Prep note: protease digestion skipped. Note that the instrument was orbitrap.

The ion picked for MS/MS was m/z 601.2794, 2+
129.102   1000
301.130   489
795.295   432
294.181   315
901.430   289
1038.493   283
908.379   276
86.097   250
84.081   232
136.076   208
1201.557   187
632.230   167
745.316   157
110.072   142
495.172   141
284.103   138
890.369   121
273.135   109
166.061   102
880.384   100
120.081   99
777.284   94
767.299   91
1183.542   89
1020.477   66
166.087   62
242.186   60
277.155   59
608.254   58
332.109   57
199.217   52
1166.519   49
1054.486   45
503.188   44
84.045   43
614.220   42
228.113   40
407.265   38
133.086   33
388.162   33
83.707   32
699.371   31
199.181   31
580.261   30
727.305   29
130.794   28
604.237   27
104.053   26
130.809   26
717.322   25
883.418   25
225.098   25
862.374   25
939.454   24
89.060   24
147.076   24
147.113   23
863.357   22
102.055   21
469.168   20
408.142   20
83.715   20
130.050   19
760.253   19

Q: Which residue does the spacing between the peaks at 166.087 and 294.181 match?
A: The gap comes to 128.094. The residue that fits is lysine (K), residue mass 128.095.

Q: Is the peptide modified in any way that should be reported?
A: None.

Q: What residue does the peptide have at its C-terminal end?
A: F, that is, phenylalanine.

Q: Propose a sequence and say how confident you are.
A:
- YHSDEYIKF: very strong, 99%

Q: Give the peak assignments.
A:
y1: 166.087
y2: 294.181
y3: 407.265
y5: 699.371
y7: 901.430
y8: 1038.493
b2: 301.130
b3: 388.162
b4: 503.188
b5: 632.230
b6: 795.295
b7: 908.379
y2-NH3: 277.155
y7-H2O: 883.418
y8-H2O: 1020.477
b5-H2O: 614.220
b6-H2O: 777.284
b7-H2O: 890.369
a2: 273.135
a5: 604.237
a6: 767.299
a7: 880.384
p: 1201.557
internal HS: 225.098
internal IK: 242.186
internal SDE: 332.109
internal DEY: 408.142
internal HSDE: 469.168
internal SDEY: 495.172
imm. E-H2O: 84.045
imm. K-NH3: 84.081
imm. L/I: 86.097
imm. E: 102.055
imm. H: 110.072
imm. F: 120.081
imm. Y: 136.076

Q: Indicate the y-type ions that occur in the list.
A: y1, y2, y3, y5, y7 and y8.

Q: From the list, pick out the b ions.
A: b2, b3, b4, b5, b6 and b7.

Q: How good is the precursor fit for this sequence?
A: Since the calculated m/z is 601.2798, the error works out to -0.7 ppm.